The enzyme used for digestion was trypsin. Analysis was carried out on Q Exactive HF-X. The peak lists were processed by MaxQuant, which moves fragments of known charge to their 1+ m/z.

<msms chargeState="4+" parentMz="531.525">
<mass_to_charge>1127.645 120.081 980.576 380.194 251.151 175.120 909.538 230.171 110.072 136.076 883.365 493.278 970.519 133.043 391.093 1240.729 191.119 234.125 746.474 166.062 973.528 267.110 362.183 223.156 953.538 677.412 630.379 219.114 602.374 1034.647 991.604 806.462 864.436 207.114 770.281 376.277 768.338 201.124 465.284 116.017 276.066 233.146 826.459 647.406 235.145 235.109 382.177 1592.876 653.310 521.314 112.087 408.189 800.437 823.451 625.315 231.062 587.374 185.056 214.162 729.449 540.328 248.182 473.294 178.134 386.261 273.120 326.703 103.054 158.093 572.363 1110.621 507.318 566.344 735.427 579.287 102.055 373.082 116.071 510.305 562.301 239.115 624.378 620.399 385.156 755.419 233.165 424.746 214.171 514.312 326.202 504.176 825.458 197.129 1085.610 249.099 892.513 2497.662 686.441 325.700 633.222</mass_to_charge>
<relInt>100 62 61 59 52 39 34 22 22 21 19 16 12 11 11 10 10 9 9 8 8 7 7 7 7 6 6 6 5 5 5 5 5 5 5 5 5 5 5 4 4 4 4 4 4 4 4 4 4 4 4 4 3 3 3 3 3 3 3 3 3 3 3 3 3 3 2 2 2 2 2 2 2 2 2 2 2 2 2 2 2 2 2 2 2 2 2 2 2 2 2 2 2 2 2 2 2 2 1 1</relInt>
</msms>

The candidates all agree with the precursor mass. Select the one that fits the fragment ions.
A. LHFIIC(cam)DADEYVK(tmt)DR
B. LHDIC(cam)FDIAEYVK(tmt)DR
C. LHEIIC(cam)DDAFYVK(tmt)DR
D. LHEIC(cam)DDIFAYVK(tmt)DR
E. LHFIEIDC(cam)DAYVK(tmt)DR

Best fit: D

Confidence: 0.99
Assigned peaks:
imm E 102.055
imm H 110.072
imm R-NH3 112.087
imm F 120.081
imm C(cam) 133.043
imm Y 136.076
y1-NH3 158.093
y1 175.120
int(FA-CO) 191.119
int(AY-CO) 207.114
int(FA) 219.114
a2 223.156
cleaved tag 230.171
int(DD) 231.062
int(AY) 235.109
int(HE-CO) 239.115
int(HE-H2O) 249.099
b2 251.151
int(HE) 267.110
y2-NH3 273.120
int(C(cam)D) 276.066
b3-H2O 362.183
b3 380.194
int(FAY) 382.177
int(C(cam)DD) 391.093
a4 465.284
int(K(tmt)D) 473.294
b4 493.278
int(IC(cam)DD) 504.176
int(VK(tmt)D) 572.363
int(YVK(tmt)) 620.399
a5 625.315
y3-NH3 630.379
y3 647.406
b5 653.310
y4-NH3 729.449
int(YVK(tmt)D) 735.427
y4 746.474
b6 768.338
b7 883.365
y5-NH3 892.513
y5 909.538
y6 980.576
y7-NH3 1110.621
y7 1127.645
y8 1240.729